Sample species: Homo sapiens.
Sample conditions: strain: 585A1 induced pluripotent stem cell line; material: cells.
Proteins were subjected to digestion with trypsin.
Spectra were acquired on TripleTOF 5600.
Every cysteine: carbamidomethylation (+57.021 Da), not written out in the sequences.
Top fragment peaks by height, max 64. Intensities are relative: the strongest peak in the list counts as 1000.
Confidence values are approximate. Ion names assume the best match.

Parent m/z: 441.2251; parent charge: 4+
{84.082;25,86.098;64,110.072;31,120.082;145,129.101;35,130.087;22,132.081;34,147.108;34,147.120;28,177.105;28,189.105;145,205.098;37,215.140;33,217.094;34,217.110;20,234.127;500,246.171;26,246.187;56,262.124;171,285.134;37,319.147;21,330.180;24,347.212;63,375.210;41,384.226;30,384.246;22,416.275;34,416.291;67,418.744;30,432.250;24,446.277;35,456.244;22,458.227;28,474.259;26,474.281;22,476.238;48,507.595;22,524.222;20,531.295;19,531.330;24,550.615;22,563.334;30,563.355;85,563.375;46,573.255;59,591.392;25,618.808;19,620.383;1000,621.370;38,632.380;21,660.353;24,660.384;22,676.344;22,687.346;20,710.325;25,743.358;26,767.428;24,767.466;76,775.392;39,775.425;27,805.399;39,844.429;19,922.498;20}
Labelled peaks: 84.082: K-NH3 immonium, 86.098: L/I immonium, 130.087: y1-NH3, 458.227: b4, 476.238: y4, 573.255: b5, 743.358: b7, 805.399: y7
Call: KVDDDLGTIESLEEAK [0.90]
Modified residues: none | Chemical formula: C74H124N18O31 | Precursor error: +1.9 ppm | Intensity explained: 8% | Cleavages seen: 5 of 15 | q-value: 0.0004 | Protein's organism: Homo sapiens | Measured neutral mass: 1760.871 Da